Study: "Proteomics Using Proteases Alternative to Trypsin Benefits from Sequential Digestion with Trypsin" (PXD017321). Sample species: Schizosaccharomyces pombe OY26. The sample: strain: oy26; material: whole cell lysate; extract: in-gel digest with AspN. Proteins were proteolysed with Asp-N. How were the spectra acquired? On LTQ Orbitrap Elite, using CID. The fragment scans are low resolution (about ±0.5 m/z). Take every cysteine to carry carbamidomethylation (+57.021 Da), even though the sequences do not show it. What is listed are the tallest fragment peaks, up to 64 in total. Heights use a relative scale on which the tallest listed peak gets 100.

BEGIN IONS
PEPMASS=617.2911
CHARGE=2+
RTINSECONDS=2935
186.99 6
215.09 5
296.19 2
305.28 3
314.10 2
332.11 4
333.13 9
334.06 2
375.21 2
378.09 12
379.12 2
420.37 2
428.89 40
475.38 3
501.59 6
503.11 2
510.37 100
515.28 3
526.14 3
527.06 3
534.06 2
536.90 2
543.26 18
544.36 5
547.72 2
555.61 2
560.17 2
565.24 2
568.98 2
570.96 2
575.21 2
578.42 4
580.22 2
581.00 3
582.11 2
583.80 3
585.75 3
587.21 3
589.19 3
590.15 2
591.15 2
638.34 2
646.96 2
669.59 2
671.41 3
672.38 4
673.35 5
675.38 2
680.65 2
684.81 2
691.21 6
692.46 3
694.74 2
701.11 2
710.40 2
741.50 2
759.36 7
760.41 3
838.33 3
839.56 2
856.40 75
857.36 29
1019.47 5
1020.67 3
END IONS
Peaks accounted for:
* 375.21 = y4
* 543.26 = y6
* 672.38 = y7
* 759.36 = y8
* 856.40 = y9
* 428.89 = y9^2+
* 1019.47 = y10
* 510.37 = y10^2+
* 215.09 = b2
* 378.09 = b3
* 691.21 = b6
* 838.33 = y9-18
* 673.35 = b6-18
* 379.12 = b3 iso1
* 857.36 = y9 iso1
* 1020.67 = y10 iso1
Putative peptide: DVYPSEPAGNGK (confidence 0.99)
Theoretical neutral mass: 1232.5673 Da; Mass error: +0.3 ppm; Explained intensity: 71%; Backbone bonds with an ion: 6 of 11; Neutral mass: 1232.568 Da